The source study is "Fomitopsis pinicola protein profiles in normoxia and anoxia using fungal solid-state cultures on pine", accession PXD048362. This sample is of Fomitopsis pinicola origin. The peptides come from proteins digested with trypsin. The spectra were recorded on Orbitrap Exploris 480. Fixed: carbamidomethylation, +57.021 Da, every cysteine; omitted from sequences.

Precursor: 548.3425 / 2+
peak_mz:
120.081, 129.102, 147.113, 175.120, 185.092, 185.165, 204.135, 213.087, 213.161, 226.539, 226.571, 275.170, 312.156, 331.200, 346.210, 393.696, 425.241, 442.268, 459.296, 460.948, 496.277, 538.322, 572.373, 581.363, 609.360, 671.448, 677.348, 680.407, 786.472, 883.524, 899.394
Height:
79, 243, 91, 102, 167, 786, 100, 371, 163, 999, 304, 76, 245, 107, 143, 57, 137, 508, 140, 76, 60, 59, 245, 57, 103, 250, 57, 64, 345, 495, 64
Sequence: IVPDVLLAAGK
ID confidence: 99%
Molecular formula: C51H90N12O14
Theoretical neutral mass: 1094.6699 Da
Precursor mass error: +0.5 ppm
Backbone bonds with an ion: 9 of 10
Protein: Citrate synthase (FOMPIDRAFT_1026469, S8DQV0)
Position in protein: 382-392
Ions assigned: 147.113 y1, 204.135 y2, 275.170 y3, 346.210 y4, 459.296 y5, 572.373 y6, 671.448 y7, 786.472 y8, 883.524 y9, 442.268 y9^2, 213.161 b2, 425.241 b4, 129.102 y1-18, 185.165 a2, 185.092 internal PD-28, 213.087 internal PD, 312.156 internal VPD, 538.322 internal PDVLL, 609.360 internal PDVLLA